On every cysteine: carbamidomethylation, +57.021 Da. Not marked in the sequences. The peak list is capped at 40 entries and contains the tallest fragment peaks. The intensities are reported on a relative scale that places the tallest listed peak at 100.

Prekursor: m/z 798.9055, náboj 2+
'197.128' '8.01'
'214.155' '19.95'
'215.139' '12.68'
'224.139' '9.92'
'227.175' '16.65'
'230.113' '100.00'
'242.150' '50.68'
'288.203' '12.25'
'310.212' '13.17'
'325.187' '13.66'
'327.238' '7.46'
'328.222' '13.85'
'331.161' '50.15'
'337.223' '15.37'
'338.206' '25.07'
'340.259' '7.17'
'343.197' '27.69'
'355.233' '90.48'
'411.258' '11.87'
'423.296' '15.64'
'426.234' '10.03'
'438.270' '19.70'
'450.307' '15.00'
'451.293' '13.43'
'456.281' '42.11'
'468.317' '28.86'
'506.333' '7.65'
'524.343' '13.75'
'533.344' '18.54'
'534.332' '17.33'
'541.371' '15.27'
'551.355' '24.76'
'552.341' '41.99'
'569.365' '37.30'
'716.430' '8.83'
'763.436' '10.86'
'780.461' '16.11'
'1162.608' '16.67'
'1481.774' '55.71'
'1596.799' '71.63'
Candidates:
  DYRPYADLVSEIR - 0.90
Molecular formula: C71H109N19O23 | Share of listed intensity explained: 16% | Bond coverage: 4 of 12 | Neutral mass: 1595.796 Da
Interpreted peaks:
y2: 288.203
y6: 716.430
y10: 1162.608
y12: 1481.774
p: 1596.799

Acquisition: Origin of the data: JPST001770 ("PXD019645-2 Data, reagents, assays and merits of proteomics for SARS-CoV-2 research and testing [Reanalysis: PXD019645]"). Peptides were produced with trypsin as the protease. Acquired on Orbitrap Fusion Lumos.